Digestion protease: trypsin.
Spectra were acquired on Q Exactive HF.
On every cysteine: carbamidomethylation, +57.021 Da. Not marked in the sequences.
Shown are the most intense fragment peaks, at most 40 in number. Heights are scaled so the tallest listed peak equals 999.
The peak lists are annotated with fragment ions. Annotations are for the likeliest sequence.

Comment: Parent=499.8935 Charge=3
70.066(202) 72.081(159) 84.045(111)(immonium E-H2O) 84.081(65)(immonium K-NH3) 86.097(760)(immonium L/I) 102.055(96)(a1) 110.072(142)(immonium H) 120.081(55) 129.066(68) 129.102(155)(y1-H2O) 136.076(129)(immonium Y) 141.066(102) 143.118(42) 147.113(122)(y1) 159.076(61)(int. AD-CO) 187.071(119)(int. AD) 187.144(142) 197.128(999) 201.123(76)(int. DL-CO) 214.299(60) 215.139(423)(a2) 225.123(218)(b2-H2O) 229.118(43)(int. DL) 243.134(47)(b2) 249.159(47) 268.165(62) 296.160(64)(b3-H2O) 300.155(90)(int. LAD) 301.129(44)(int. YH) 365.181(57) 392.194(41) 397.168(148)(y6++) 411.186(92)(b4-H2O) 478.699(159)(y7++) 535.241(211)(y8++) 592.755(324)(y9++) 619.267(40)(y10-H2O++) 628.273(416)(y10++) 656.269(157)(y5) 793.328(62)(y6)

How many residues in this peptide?
A total of 12 residues.

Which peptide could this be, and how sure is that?
ELADLYHGYCEK, probability 0.99

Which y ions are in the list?
y1, y5, y6, y7, y8, y9 and y10.

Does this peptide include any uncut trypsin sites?
Missed sites: 0.